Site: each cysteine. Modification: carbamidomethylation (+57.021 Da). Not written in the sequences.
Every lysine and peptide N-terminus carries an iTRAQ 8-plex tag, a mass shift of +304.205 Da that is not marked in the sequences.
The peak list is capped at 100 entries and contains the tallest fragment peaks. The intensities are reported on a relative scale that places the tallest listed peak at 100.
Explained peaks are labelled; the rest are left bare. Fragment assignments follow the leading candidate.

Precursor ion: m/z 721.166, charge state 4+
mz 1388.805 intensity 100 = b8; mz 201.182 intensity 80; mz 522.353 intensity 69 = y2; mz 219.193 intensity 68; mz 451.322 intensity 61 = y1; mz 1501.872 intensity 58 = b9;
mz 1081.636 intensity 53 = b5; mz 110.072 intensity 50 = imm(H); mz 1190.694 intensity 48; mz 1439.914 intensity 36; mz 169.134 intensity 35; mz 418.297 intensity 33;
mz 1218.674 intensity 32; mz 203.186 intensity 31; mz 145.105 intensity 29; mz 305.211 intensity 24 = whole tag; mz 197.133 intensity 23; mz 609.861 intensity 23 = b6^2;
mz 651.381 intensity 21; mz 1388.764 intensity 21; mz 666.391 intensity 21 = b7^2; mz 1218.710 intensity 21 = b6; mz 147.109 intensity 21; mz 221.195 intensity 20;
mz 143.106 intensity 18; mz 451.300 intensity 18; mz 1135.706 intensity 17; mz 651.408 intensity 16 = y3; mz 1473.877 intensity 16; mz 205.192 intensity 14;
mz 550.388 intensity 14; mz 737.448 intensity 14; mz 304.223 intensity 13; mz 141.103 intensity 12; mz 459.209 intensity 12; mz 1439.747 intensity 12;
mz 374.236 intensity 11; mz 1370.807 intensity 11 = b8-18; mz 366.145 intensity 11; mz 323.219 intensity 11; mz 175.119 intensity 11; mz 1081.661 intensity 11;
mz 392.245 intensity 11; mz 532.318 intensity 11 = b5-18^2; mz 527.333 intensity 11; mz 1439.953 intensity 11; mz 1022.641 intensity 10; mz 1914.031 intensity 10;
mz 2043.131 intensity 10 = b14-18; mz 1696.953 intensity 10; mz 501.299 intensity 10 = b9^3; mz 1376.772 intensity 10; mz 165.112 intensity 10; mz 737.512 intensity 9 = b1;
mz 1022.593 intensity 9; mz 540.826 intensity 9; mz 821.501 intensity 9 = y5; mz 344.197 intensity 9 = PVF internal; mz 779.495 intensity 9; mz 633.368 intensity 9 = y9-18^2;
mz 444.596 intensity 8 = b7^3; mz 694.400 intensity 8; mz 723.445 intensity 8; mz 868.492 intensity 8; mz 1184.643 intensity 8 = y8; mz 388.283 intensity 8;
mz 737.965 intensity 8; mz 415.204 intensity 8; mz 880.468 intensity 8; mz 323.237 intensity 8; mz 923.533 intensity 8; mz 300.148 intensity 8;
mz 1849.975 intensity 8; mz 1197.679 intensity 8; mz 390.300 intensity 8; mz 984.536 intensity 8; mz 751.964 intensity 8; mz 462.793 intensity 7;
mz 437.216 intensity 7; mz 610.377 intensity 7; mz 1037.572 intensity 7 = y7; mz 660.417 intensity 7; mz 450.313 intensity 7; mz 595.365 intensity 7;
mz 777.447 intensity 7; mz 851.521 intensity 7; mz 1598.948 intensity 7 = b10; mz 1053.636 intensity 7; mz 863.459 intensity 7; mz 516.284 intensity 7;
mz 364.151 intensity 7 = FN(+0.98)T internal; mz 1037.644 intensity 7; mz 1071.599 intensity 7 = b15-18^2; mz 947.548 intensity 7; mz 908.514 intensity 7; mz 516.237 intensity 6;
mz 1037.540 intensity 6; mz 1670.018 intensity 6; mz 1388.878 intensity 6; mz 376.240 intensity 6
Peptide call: KGGTEHLGLPVFN(+0.98)TVAEAK
Assignment confidence: 80%

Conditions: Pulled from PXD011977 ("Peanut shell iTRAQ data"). Species sampled: Arachis hypogaea. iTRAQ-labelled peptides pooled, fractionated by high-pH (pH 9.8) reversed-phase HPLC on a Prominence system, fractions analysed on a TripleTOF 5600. Digestion: trypsin. Instrument: TripleTOF 5600.